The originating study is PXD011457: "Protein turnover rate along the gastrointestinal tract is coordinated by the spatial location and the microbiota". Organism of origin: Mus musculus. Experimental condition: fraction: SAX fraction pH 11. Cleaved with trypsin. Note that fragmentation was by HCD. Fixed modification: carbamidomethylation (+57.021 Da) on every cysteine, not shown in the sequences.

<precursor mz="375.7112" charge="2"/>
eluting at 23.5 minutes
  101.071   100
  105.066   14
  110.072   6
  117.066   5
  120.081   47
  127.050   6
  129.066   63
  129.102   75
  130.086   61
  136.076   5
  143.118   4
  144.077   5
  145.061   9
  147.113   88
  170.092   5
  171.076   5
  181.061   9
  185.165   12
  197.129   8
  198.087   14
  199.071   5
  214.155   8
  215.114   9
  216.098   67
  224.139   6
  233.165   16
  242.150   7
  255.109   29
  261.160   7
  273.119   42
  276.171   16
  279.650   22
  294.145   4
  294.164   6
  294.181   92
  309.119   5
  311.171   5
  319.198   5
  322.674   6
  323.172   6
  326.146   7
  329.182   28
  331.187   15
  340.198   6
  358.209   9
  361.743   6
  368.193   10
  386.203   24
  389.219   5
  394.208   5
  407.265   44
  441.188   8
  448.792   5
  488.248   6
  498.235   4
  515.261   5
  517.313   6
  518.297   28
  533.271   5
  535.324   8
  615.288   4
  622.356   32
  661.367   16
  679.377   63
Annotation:
| m/z | ion |
|---|---|
| 147.11 | y1 |
| 294.18 | y2 |
| 407.27 | y3 |
| 535.32 | y4 |
| 622.36 | y5 |
| 679.38 | y6 |
| 129.07 | b2 |
| 216.10 | b3 |
| 129.10 | y1-18 |
| 130.09 | y1-17 |
| 276.17 | y2-18 |
| 517.31 | y4-18 |
| 518.30 | y4-17 |
| 661.37 | y6-18 |
| 331.19 | y6-18^2 |
| 198.09 | b3-18 |
| 326.15 | b4-18 |
| 101.07 | a2 |
| 117.07 | internal GS-28 |
| 127.05 | internal GS-18 |
| 145.06 | internal GS |
| 214.16 | internal QL-28 |
| 233.17 | internal LF-28 |
| 242.15 | internal QL |
| 255.11 | internal GSQ-18 |
| 261.16 | internal LF |
| 273.12 | internal GSQ |
| 311.17 | internal SQL-18 |
| 329.18 | internal SQL |
| 386.20 | internal GSQL |
| 389.22 | internal QLF |
| 120.08 | imm F |
Suggested sequence: AGSQLFK
Reliability: 99%
Modified residues: none
Chemical formula: C34H55N9O10
Monoisotopic mass: 749.4072 Da
Cleavages seen: 6 of 6
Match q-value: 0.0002
Protein: Unconventional myosin-VIIb (Myo7b, Q99MZ6)
Protein positions: 612-618
Measured neutral mass: 749.408 Da